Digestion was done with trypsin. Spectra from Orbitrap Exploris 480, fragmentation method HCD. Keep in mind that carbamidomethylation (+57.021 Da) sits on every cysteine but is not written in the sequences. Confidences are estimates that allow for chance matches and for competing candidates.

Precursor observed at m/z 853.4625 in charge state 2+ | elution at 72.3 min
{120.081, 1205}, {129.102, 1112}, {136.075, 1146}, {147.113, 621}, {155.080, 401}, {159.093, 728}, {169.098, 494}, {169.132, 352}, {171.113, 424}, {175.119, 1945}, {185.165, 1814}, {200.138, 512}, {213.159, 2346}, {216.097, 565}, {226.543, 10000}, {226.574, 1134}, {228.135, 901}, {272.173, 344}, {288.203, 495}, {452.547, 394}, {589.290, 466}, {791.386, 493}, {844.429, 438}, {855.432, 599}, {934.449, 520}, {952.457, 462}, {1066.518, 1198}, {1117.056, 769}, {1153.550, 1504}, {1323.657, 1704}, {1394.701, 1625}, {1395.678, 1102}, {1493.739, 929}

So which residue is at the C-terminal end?
R (arginine).

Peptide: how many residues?
Number of residues: 16.

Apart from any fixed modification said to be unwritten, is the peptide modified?
No, none.

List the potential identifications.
{"VIVAGLSNEEFASTLR": 0.99}

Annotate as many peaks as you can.
120.081: immonium F | 171.113: int(VA) | 175.119: y1 | 185.165: a2 | 213.159: b2 | 228.135: int(VAG) | 288.203: y2 | 1066.518: y9 | 1153.550: y10 | 1323.657: y12 | 1394.701: y13